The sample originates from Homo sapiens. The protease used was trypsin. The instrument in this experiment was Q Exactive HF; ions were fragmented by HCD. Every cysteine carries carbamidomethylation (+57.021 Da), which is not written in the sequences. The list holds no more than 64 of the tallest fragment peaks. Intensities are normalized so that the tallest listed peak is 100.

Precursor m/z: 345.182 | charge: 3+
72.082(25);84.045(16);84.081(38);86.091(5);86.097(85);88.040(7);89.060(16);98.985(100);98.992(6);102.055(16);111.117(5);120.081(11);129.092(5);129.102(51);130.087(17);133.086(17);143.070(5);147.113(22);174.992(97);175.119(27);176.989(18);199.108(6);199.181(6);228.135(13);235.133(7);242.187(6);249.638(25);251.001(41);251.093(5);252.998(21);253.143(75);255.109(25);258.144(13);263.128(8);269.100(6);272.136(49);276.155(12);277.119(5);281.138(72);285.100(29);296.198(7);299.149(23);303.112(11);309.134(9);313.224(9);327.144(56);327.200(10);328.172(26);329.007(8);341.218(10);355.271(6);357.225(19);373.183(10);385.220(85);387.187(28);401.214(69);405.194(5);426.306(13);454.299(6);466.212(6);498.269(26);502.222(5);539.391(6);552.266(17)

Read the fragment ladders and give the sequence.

The uncharged mass of the precursor at m/z 345.182 (3+) is 1032.524 Da.

y series, read from the C-terminus, beginning at water plus a proton (19.018):
y1 147.113: +128.095 = K
y2 276.155: +129.042 = E
y3 405.194: +129.039 = E
y4 552.266: +147.072 = F
From the last y ion to the intact peptide (MH+): 481.27 = an open gap

b series, N-terminal end first, starting from the mass of a proton (1.007):
b2 272.136: +271.129 = a gap (could be D + R, in either order)
b3 385.220: +113.084 = L/I

Between the cleavages of b 385.220 and y 552.266, by the precursor mass: 97.05 = P

Putting the steps together: [271.129]LPFEEK. This is not a full sequence. L = Leu or Ile.

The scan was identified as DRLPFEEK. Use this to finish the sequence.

The gap of 271.129 is DR, calculated 271.128.
Total: 1032.524 Da calculated, 1032.524 Da from the precursor.

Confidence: almost certain
Annotated peaks: 147.113 -> y1; 276.155 -> y2; 405.194 -> y3; 552.266 -> y4; 272.136 -> b2; 385.220 -> b3; 129.102 -> y1-H2O; 130.087 -> y1-NH3; 258.144 -> y2-H2O; 387.187 -> y3-H2O; 255.109 -> b2-NH3; 88.040 -> a1; 357.225 -> a3; 84.045 -> immonium E-H2O; 84.081 -> immonium K-NH3; 86.097 -> immonium L/I; 102.055 -> immonium E; 120.081 -> immonium F